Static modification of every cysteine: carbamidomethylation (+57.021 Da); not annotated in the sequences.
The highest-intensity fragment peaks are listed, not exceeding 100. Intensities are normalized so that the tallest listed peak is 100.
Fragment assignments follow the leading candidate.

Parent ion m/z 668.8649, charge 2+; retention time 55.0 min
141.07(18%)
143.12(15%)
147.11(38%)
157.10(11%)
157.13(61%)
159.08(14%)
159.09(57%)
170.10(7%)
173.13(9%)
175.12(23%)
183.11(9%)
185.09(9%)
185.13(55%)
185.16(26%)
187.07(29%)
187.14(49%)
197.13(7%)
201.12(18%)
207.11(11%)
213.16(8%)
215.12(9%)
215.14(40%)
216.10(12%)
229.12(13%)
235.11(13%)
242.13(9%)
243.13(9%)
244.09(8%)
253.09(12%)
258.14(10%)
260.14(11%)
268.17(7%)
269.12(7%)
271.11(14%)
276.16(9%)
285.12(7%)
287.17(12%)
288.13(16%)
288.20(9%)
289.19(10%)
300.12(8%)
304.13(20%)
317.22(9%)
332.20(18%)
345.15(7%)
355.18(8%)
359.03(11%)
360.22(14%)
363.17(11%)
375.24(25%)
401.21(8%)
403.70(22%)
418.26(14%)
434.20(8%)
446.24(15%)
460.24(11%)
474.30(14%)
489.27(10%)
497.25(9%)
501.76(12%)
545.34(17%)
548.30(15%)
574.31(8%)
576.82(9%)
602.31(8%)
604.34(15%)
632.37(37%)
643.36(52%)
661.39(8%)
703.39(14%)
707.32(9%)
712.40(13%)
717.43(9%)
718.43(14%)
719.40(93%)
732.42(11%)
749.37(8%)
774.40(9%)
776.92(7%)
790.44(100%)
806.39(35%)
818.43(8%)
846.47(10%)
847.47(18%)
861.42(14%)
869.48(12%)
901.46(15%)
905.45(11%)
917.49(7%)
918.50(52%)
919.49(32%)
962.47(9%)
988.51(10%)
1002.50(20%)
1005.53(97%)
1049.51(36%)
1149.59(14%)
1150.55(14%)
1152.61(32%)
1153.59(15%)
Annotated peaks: y1 +R = 175.12, y2 +L = 288.20, y3 +S = 375.24, y4 +V = 474.30, y5 +A = 545.34, y6 +S = 632.37, y7 +S = 719.40, y8 +A = 790.44, y9 +Q = 918.50, y10 +S = 1005.53, y11 +F = 1152.61, b2 +AL = 185.13, b3 +F = 332.20, y9-NH3 = 901.46, y10-NH3 = 988.51, b4-H2O = 401.21, a2 = 157.13, int. SAV = 258.14, int. FSQ-H2O = 345.15, int. FSQ = 363.17, int. FSQA = 434.20
Proposed sequence: ALFSQASSAVSLR
Certainty: confident, 99%
Formula: C58H97N17O19 | Monoisotopic mass: 1335.7147 Da | Precursor mass error: +0.4 ppm | Cleavages seen: 11 of 12 | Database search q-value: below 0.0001 | Source protein: Laminin subunit alpha-5 (LAMA5, A0A3Q1MA79) | Protein positions: 1787-1799 | Neutral mass: 1335.715 Da | Stretches of unproven order: A1-L2
Another precursor seems to contribute: WTSTSMPWAAAK [z=2] - y1 = 147.11, b2 = 288.13, y3 = 289.19, y4 = 360.22, y6 = 643.36, y7 = 774.40, y9 = 962.47, y10 = 1049.51, y11 = 1150.55

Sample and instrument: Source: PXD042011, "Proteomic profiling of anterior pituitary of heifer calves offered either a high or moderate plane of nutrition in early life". Taxon: Bos taurus. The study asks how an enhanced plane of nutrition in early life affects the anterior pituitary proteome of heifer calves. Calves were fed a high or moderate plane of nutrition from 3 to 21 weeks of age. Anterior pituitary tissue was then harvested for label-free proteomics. Experimental condition: material: anterior pituitary; time: 21 weeks of age. Digestion: trypsin. Acquired on Q Exactive HF with HCD.